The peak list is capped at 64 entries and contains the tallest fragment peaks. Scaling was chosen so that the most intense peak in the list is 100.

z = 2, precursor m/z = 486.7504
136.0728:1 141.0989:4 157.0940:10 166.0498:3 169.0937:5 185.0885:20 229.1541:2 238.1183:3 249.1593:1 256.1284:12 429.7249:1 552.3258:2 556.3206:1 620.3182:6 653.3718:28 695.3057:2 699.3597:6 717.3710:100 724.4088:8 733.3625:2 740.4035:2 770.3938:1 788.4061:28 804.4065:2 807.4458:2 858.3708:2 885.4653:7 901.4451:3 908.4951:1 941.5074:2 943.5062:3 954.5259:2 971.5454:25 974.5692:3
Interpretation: SPAPGRLGAM(+15.99)
Est. probability: 0.99
Molecular formula: C40H69N13O13S
Monoisotopic mass: 971.4859 Da
Precursor error: +0.4 ppm
Bonds covered: 5 of 9
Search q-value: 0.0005
Protein: Death-inducer obliterator 1 (DIDO1, Q9BTC0)
Species: Homo sapiens
Order taken from the database: G5-A9
Peak labels:
136.0728 1 ?
141.0989 4 ?
157.0940 10 ?
166.0498 3 ?
169.0937 5 ?
185.0885 20 ?
229.1541 2 ?
238.1183 3 b(3)-H2O
249.1593 1 ?
256.1284 12 b(3)
429.7249 1 ?
552.3258 2 int(PGRLGA)
556.3206 1 y(6)-CH4SO
620.3182 6 y(6)
653.3718 28 y(7)-CH4SO
695.3057 2 ?
699.3597 6 ?
717.3710 100 y(7)
724.4088 8 y(8)-CH4SO
733.3625 2 ?
740.4035 2 ?
770.3938 1 ?
788.4061 28 y(8)
804.4065 2 ?
807.4458 2 b(9)
858.3708 2 ?
885.4653 7 y(9)
901.4451 3 ?
908.4951 1 ?
941.5074 2 ?
943.5062 3 ?
954.5259 2 ?
971.5454 25 ?
974.5692 3 ?

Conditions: The sample was obtained from Homo sapiens. Experimental condition: strain: C1R.B*07:02; material: B-lymphoblastoid cells; genotype: transfected with HLA-B*07:02; treatment: uninfected; extract: HLA class I peptides immunopurified with W6/32 antibody; fraction: pool 2. Was there a digestion step? No, the peptides were measured without protease treatment. The measurements were made on Q Exactive.